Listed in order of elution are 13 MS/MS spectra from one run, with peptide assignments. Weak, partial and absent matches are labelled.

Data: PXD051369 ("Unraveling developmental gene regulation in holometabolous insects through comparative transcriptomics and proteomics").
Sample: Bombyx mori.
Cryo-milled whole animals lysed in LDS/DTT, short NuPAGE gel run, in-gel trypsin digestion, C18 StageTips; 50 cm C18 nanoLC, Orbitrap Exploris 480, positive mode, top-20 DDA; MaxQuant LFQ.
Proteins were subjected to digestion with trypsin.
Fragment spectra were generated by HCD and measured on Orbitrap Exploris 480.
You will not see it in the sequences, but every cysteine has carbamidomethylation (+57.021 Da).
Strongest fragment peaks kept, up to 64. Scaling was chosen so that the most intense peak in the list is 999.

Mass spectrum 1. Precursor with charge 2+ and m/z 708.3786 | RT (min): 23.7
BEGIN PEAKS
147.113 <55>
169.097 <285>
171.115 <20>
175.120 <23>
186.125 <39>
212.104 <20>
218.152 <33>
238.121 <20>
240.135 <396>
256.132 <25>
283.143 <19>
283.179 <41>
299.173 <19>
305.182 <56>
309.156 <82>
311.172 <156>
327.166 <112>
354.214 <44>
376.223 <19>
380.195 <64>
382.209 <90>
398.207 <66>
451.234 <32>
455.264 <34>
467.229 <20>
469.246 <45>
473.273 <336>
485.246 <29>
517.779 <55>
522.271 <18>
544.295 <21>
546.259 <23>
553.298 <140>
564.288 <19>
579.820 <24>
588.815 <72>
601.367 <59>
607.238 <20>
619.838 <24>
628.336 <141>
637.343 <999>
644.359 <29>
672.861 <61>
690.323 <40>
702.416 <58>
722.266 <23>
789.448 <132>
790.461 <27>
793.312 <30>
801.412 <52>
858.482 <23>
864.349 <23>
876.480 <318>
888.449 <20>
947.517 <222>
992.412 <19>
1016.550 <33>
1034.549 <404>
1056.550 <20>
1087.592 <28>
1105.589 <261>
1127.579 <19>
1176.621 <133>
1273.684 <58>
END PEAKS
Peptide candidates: {"AAPAASASSTKPASAK": "99%"}
Formula: C59H102N18O22 | Mass error: +0.7 ppm | Bonds covered: 15 of 15 | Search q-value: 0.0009 | Taxon: Bombyx mori
Matched peaks: 147.113 y(1); 169.097 AP internal; 218.152 y(2); 238.121 PAS-H2O internal; 240.135 b(3); 256.132 PAS internal; 283.179 a(4); 305.182 y(3); 311.172 b(4); 327.166 PAAS internal; 354.214 a(5); 376.223 y(4); 382.209 b(5); 398.207 PAASA internal; 451.234 b(6)-H2O; 455.264 y(5)-H2O; 469.246 b(6); 473.273 y(5); 517.779 y(11)++; 522.271 b(7)-H2O; 544.295 y(12)-H2O++; 553.298 y(12)++; 588.815 y(13)++; 601.367 y(6); 628.336 y(14)-H2O++; 637.343 y(14)++; 672.861 y(15)++; 702.416 y(7); 789.448 y(8); 876.480 y(9); 947.517 y(10); 1034.549 y(11); 1105.589 y(12); 1176.621 y(13); 1273.684 y(14)

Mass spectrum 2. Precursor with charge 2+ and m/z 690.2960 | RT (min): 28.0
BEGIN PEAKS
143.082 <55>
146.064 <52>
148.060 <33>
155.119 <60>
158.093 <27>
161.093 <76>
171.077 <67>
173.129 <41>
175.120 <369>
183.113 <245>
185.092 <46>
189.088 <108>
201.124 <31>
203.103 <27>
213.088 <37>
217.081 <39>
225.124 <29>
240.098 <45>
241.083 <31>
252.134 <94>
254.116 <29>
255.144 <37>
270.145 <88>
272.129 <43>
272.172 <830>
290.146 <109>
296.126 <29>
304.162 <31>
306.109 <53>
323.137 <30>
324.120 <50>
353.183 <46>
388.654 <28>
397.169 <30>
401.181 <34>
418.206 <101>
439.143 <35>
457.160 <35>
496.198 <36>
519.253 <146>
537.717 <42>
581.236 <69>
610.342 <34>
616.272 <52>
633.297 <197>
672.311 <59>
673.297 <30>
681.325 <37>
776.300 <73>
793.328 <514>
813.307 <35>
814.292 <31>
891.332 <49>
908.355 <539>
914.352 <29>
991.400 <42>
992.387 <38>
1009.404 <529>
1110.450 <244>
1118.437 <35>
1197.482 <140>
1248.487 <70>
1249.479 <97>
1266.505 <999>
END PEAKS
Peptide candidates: {"LS[Dehydrated]STTDCNTQDR": "90%"}
Formula: C52H86N18O24S | Mass error: -0.6 ppm | Bonds covered: 11 of 11 | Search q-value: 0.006
Matched peaks: 155.119 a(2); 158.093 y(1)-NH3; 161.093 ST-CO internal; 171.077 ST-H2O internal; 175.120 y(1); 183.113 b(2); 185.092 TT-H2O internal; 189.088 ST internal; 203.103 TT internal; 217.081 TD internal; 252.134 b(3)-H2O; 270.145 b(3); 290.146 y(2); 353.183 b(4)-H2O; 388.654 y(6)-NH3++; 397.169 y(6)++; 401.181 y(3)-NH3; 418.206 y(3); 496.198 y(8)-H2O++; 519.253 y(4); 616.272 y(5)-NH3; 633.297 y(5); 776.300 y(6)-NH3; 793.328 y(6); 891.332 y(7)-NH3; 908.355 y(7); 991.400 y(8)-H2O; 1009.404 y(8); 1110.450 y(9); 1197.482 y(10); 1248.487 y(11)-H2O; 1249.479 y(11)-NH3; 1266.505 y(11)

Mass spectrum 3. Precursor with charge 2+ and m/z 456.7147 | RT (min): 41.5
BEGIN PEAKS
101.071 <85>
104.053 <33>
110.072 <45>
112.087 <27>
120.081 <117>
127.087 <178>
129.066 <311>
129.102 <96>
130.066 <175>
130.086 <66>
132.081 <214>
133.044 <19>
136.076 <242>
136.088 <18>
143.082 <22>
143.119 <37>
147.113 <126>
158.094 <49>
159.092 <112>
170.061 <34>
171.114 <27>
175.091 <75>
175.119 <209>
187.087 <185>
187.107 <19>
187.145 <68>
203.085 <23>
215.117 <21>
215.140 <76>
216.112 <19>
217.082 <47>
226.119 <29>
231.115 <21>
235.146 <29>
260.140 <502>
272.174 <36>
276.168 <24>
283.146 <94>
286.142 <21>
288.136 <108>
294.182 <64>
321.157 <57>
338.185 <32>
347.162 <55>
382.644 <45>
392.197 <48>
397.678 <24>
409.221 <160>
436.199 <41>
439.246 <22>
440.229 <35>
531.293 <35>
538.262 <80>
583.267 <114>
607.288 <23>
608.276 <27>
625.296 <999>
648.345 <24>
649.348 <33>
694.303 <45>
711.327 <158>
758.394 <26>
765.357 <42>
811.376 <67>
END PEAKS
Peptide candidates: {"TWSEAYR": "99%"}
Formula: C41H57N11O13 | Mass error: +1.2 ppm | Bonds covered: 6 of 6 | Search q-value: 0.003 | Taxon: Bombyx mori
Matched peaks: 112.087 Imm-R-NH3; 136.076 Imm-Y; 158.094 y(1)-NH3; 159.092 Imm-W; 175.119 y(1); 217.082 SE internal; 260.140 a(2); 288.136 b(2); 321.157 y(2)-NH3; 338.185 y(2); 392.197 y(3)-NH3; 397.678 y(6)-NH3++; 409.221 y(3); 538.262 y(4); 607.288 y(5)-H2O; 625.296 y(5); 811.376 y(6)

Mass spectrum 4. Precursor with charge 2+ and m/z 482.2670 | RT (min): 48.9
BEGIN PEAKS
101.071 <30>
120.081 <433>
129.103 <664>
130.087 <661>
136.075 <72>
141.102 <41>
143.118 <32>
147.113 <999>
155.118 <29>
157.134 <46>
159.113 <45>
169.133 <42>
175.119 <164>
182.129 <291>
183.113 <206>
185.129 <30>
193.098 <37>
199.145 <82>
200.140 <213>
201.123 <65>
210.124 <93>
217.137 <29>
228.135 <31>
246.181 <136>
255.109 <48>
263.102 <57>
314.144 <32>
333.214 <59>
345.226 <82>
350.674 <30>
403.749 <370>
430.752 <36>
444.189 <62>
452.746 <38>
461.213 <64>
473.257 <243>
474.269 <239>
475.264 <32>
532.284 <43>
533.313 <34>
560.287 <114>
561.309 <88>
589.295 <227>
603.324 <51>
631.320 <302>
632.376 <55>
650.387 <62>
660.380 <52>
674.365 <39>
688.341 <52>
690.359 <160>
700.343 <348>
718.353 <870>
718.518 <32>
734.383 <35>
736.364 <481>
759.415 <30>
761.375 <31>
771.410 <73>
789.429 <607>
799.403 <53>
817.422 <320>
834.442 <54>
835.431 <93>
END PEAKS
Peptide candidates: {"[Acetyl]-DRFVASVK": "80%"}
Matched peaks: 120.081 Imm-F; 129.103 y(1)-H2O; 130.087 y(1)-NH3; 147.113 y(1); 246.181 y(2); 314.144 b(2); 333.214 y(3); 350.674 b(6)-H2O++; 403.749 y(7)++; 444.189 b(3)-NH3; 461.213 b(3); 473.257 precursor-H2O++; 560.287 b(4); 603.324 a(5); 631.320 b(5); 632.376 y(6)-H2O; 650.387 y(6); 690.359 a(6); 700.343 b(6)-H2O; 718.353 b(6); 789.429 a(7); 799.403 b(7)-H2O; 817.422 b(7)

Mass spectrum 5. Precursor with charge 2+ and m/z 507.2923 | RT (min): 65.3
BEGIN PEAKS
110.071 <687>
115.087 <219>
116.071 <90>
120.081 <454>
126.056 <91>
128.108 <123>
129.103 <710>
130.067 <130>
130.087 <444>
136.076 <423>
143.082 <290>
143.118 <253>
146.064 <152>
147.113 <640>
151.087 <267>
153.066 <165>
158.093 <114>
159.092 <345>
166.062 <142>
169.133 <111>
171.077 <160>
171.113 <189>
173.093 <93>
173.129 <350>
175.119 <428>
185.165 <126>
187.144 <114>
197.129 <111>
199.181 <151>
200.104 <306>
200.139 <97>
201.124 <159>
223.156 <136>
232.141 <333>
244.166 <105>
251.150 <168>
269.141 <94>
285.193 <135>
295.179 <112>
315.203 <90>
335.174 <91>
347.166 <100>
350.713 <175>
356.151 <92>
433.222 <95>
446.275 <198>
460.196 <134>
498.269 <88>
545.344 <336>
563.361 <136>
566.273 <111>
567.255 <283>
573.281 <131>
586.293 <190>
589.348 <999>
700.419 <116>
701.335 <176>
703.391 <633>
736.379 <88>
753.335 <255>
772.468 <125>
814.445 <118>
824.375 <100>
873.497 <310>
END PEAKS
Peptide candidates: {"[Acetyl]-AGANIVALSR": "35%"}
Matched peaks: 143.082 a(2); 153.066 b(2)-H2O; 158.093 y(1)-NH3; 171.077 b(2); 175.119 y(1); 446.275 y(4); 545.344 y(5); 772.468 y(7)

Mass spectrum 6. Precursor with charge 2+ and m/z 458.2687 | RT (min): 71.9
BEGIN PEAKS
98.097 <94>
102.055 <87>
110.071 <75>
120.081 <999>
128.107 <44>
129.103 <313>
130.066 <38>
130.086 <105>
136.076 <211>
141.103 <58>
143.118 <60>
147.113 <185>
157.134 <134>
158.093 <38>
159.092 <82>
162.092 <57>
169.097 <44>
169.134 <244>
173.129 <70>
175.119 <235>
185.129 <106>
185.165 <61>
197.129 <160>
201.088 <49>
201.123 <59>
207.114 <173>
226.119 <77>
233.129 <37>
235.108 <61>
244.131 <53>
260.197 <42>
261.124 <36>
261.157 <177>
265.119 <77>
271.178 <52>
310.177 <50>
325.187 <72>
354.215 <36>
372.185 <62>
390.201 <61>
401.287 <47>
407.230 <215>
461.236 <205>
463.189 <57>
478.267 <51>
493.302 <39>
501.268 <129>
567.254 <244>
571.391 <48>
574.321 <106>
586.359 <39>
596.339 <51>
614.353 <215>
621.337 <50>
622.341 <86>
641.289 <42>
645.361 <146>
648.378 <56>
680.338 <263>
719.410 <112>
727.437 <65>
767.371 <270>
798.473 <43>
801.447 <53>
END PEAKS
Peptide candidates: {"[Delta:H(2)C(2)]-VAAGLAPYK": "85%"}
Mass error: +0.3 ppm | Bonds covered: 7 of 8 | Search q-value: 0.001
Matched peaks: 98.097 a(1); 129.103 y(1)-H2O; 130.086 y(1)-NH3; 136.076 Imm-Y; 147.113 y(1); 169.134 a(2); 197.129 b(2); 310.177 y(2); 325.187 b(4); 390.201 y(3)-NH3; 407.230 y(3); 461.236 y(4)-NH3; 478.267 y(4); 574.321 y(5)-NH3; 648.378 y(6); 719.410 y(7)

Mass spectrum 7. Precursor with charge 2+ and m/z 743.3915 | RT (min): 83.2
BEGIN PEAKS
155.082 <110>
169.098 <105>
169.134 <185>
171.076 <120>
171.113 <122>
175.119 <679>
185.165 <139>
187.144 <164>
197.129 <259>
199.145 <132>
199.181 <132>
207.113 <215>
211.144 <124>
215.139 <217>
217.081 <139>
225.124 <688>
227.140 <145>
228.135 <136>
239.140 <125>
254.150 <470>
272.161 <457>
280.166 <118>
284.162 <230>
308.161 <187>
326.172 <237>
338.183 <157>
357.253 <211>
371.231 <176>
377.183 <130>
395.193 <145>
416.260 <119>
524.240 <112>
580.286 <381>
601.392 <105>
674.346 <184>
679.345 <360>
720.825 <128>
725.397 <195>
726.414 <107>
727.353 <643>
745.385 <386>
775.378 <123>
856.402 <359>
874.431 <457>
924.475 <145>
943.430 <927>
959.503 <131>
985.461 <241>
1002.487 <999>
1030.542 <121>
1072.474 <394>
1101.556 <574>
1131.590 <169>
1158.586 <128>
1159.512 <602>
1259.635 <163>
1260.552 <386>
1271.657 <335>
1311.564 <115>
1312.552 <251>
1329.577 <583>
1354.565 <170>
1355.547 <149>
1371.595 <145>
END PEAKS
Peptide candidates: {"[Acetyl]-LAGATAALTHFQDK": "30%"}
Matched peaks: 199.145 a(2); 227.140 b(2); 284.162 b(3); 775.378 y(6); 959.503 y(8); 1030.542 y(9); 1131.590 y(10); 1259.635 y(12)

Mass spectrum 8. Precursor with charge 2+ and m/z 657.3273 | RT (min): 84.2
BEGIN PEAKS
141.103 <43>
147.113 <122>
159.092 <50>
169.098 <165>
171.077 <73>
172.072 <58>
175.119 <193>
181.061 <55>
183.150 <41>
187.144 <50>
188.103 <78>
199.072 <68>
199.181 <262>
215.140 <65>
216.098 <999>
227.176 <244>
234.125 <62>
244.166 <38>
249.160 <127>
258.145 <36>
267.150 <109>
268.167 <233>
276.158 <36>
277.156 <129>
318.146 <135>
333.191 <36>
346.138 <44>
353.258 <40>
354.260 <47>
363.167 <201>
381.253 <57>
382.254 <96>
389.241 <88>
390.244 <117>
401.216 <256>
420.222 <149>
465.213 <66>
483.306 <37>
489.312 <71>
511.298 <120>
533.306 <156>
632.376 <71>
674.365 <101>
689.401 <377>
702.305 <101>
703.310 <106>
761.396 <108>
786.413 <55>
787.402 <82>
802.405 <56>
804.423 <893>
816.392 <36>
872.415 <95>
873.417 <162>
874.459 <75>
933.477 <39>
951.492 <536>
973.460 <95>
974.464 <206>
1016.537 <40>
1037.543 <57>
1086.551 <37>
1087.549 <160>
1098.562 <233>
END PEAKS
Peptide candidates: {"TNFFN[Deamidated]GVISASR": "99%"}
Formula: C58H88N16O19 | Mass error: -0.9 ppm | Bonds covered: 9 of 11 | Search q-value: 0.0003 | Taxon: Bombyx mori
Matched peaks: 175.119 y(1); 188.103 a(2); 199.072 b(2)-NH3; 216.098 b(2); 333.191 y(3); 346.138 b(3)-NH3; 363.167 b(3); 420.222 y(4); 533.306 y(5); 632.376 y(6); 689.401 y(7); 786.413 y(8)-H2O; 787.402 y(8)-NH3; 804.423 y(8); 933.477 y(9)-H2O; 951.492 y(9); 1098.562 y(10)

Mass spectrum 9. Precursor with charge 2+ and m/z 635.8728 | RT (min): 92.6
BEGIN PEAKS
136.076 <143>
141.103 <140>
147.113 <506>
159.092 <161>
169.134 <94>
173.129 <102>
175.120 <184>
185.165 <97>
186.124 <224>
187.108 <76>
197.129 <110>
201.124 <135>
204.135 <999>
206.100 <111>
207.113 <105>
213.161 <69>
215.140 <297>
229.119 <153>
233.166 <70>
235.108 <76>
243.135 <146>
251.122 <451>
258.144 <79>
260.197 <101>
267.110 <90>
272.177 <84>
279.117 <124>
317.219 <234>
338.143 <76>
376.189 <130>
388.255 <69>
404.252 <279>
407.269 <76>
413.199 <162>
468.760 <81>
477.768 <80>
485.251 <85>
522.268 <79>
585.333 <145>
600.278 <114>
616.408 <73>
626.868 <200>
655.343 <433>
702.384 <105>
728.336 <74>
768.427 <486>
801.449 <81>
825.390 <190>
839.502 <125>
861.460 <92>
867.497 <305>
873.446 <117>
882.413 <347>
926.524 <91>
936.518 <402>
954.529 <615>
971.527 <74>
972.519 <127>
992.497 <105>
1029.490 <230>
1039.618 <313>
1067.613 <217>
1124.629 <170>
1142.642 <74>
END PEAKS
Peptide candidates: {"[Acetyl]-LRDIDLVSIGK": "70%"}
Matched peaks: 147.113 y(1); 173.129 SI-CO internal; 185.165 LV-CO internal; 186.124 y(2)-H2O; 187.108 y(2)-NH3; 201.124 SI internal; 204.135 y(2); 213.161 LV internal; 229.119 DI internal; 258.144 SIG internal; 317.219 y(3); 404.252 y(4); 468.760 b(8)-H2O++; 477.768 b(8)++; 616.408 y(6); 626.868 precursor-H2O++; 655.343 b(5); 768.427 b(6); 839.502 a(7); 867.497 b(7); 936.518 b(8)-H2O; 954.529 b(8); 1039.618 a(9); 1067.613 b(9); 1124.629 b(10)

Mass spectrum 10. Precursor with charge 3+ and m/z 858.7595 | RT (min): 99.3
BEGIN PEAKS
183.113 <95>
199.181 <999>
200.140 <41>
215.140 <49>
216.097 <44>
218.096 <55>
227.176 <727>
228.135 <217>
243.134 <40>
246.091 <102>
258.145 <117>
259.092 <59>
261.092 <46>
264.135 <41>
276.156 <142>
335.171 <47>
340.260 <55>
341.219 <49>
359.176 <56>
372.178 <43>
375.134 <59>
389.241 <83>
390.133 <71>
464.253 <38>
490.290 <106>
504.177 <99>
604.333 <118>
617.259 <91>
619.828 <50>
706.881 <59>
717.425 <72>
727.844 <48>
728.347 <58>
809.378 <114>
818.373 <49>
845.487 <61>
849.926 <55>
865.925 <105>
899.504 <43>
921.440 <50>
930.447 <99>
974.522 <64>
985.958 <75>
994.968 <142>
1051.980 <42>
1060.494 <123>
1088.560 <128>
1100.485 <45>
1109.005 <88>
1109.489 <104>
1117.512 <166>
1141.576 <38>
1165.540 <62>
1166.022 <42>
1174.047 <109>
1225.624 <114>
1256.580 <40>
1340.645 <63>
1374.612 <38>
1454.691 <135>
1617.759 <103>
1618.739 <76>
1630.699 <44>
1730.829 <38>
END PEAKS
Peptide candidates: {"LLINMEELYNDHNEQLNTLEK isolated at M+1": "99%"}
Formula: C111H177N29O39S | Bonds covered: 18 of 20 | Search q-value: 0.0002
Matched peaks: 199.181 a(2); 200.140 IN-CO internal; 215.140 TL internal; 216.097 NT internal; 218.096 NM-CO internal; 227.176 b(2); 228.135 IN internal; 243.134 EL internal; 246.091 NM internal; 258.145 y(2)-H2O; 259.092 EE internal; 261.092 ME internal; 276.156 y(2); 340.260 b(3); 341.219 LIN internal; 359.176 INM internal; 372.178 EEL internal; 375.134 NME internal; 389.241 y(3); 390.133 MEE internal; 490.290 y(4); 504.177 NMEE internal; 604.333 y(5); 717.425 y(6); 727.844 y(12)++; 728.347 y(12)++ M+1; 809.378 y(13)++; 845.487 y(7); 865.925 y(14)++; 921.440 y(15)-H2O++; 930.447 y(15)++; 974.522 y(8); 985.958 y(16)-H2O++; 994.968 y(16)++; 1051.980 y(17)-NH3++; 1060.494 y(17)++; 1088.560 y(9); 1109.005 y(18)-NH3++; 1117.512 y(18)++; 1165.540 y(19)-NH3++; 1174.047 y(19)++; 1225.624 y(10); 1340.645 y(11); 1454.691 y(12); 1617.759 y(13); 1730.829 y(14)

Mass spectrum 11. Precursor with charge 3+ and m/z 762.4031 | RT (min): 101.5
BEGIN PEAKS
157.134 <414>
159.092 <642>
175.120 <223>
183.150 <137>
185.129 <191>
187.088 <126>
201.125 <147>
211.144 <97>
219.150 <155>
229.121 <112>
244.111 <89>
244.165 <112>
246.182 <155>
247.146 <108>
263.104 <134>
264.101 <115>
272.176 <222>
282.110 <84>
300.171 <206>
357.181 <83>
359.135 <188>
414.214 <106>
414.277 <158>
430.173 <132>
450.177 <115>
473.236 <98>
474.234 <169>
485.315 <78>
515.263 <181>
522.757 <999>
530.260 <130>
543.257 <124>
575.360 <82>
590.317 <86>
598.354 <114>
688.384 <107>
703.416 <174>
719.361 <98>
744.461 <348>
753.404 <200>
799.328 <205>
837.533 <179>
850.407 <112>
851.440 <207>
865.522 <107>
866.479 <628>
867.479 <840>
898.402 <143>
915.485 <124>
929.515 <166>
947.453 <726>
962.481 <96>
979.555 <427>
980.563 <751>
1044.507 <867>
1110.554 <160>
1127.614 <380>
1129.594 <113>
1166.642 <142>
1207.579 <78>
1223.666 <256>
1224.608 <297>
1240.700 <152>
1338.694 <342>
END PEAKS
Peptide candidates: {"LKDLQGPLFDLPPMEQSEVK isolated at M+1": "90%"}
Formula: C103H166N24O32S | Bonds covered: 9 of 19 | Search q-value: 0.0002
Matched peaks: 246.182 y(2); 357.181 DLQ internal; 474.234 y(8)++; 522.757 y(9)++; 590.317 y(5); 598.354 b(5); 719.361 y(6); 850.407 y(7); 865.522 b(8); 947.453 y(8); 1044.507 y(9); 1127.614 b(10); 1223.666 b(11)-NH3; 1240.700 b(11)

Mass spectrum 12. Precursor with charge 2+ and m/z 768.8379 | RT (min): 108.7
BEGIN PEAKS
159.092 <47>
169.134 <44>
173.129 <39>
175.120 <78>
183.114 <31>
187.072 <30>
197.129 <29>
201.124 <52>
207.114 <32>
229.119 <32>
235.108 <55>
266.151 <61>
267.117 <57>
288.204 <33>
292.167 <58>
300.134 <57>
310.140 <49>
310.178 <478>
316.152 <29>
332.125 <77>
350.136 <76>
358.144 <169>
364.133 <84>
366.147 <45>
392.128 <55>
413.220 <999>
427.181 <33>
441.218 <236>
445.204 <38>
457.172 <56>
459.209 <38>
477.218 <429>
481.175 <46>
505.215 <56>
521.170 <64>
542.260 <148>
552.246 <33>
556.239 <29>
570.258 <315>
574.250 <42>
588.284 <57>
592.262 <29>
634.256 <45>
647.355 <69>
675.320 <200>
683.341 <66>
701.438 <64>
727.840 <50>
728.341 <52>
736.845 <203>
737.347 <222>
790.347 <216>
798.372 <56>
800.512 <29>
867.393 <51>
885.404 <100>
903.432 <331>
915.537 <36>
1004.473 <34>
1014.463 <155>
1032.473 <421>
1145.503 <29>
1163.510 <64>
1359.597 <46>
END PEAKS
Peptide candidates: {"LD[Dehydrated]M[Oxidation]FELDSFMYK": "85%"}
Formula: C71H101N13O21S2 | Mass error: -4.2 ppm | Bonds covered: 8 of 11 | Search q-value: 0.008
Matched peaks: 183.114 a(2); 292.167 y(2)-H2O; 310.178 y(2); 316.152 LDS internal; 332.125 DSF-H2O internal; 350.136 DSF internal; 358.144 b(3); 366.147 SFM internal; 392.128 D[Dehydrated]M[Oxidation]F internal; 441.218 y(3); 477.218 a(4); 481.175 DSFM internal; 505.215 b(4); 521.170 D[Dehydrated]M[Oxidation]FE internal; 570.258 b(5)-CH4SO; 588.284 y(4); 634.256 b(5); 675.320 y(5); 683.341 b(6)-CH4SO; 736.845 precursor-CH4SO++; 737.347 precursor-CH4SO++ M+1; 790.347 y(6); 798.372 b(7)-CH4SO; 885.404 b(8)-CH4SO; 903.432 y(7); 1014.463 y(8)-H2O; 1032.473 y(8); 1163.510 b(10)-CH4SO; 1359.597 y(11)-CH4SO

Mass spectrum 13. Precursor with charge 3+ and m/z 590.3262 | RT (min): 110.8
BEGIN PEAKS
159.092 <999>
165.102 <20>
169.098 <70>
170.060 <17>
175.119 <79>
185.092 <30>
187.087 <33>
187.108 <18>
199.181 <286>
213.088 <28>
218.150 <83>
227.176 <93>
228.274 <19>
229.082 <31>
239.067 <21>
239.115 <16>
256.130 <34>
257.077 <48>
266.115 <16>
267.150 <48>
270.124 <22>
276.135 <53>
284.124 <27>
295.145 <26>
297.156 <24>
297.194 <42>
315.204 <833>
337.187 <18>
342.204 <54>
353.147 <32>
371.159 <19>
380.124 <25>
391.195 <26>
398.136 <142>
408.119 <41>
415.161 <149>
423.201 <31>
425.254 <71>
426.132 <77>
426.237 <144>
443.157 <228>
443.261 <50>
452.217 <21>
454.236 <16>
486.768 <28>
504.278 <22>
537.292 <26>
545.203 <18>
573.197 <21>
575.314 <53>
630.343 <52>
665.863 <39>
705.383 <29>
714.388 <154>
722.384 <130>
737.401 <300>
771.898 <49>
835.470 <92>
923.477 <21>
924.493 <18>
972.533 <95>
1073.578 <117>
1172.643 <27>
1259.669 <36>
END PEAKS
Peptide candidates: {"LLDPASVTHLFALTDR": "75%"}
Matched peaks: 175.119 y(1); 199.181 a(2); 227.176 b(2); 256.130 PAS internal; 284.124 DPA internal; 342.204 b(3); 371.159 DPAS internal; 391.195 y(3); 486.768 y(8)++; 504.278 y(4); 537.292 y(9)++; 575.314 y(5); 630.343 y(11)++; 665.863 y(12)++; 705.383 y(13)-H2O++; 714.388 y(13)++; 722.384 y(6); 771.898 y(14)++; 835.470 y(7); 972.533 y(8); 1073.578 y(9); 1172.643 y(10); 1259.669 y(11)